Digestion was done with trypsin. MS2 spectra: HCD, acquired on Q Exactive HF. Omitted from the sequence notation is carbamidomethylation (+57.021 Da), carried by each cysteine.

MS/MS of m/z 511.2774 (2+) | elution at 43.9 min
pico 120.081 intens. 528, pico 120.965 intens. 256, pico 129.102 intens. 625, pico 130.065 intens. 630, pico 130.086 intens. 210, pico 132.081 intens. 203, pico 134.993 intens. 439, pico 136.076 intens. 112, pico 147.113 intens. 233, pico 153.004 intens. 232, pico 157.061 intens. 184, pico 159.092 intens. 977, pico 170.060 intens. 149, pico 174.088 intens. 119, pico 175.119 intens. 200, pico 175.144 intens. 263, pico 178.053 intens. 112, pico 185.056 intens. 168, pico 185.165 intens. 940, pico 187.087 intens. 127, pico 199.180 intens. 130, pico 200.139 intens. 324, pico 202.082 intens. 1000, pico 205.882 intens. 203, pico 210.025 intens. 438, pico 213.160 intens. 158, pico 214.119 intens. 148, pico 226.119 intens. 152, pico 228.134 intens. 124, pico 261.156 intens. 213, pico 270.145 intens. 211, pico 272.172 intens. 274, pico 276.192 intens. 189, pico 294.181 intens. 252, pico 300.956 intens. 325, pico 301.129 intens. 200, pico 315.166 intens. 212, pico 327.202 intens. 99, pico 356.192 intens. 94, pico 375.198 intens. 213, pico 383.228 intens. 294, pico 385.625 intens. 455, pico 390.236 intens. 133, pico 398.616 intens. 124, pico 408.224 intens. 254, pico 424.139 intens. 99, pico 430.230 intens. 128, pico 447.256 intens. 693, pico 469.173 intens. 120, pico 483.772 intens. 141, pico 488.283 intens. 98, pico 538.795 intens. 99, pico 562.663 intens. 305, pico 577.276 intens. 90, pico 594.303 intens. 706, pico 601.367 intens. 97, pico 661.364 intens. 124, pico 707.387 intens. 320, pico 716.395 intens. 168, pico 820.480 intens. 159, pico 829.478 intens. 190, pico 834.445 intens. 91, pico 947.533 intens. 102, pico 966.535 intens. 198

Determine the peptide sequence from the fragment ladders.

The 2+ precursor at m/z 511.2774 corresponds to a neutral mass of 1020.540 Da.

From a start of water plus a proton (19.018), the y ions read from the C-terminal end:
y1 147.113: +128.095 = K
y2 294.181: +147.068 = F
y3 408.224: +114.043 = N
y4 594.303: +186.079 = W
y5 707.387: +113.084 = L/I
Subtract the last y ion from the whole peptide (MH+): 314.16 = maybe K + W; order not shown

Stepping through the b ions from the N-terminus, beginning from a proton (1.007):
b2 202.082: +201.075 = maybe N + S; order not shown
b3 315.166: +113.084 = L/I

Sequence with mass gaps: {201.075}LLWNFK. Read L as L or I.

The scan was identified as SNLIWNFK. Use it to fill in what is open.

201.075: SN, 201.075 by calculation
Total: 1020.539 Da calculated, 1020.540 Da from the precursor.

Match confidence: firm, 99%
Peak assignments: F immonium (120.08), y1-H2O (129.10), y1-NH3 (130.09), y1 (147.11), W immonium (159.09), a2 (174.09), b2-NH3 (185.06), b2 (202.08), y2 (294.18), b3 (315.17), y3 (408.22), y4-NH3 (577.28), y4 (594.30), y5 (707.39)
Another precursor seems to contribute: LVNLQHLDLLNNK [z=3] - b2 (213.16), y2 (261.16), b3 (327.20), y3 (375.20), y4 (488.28), y5 (601.37), y6 (716.40), y7 (829.48), y8 (966.54)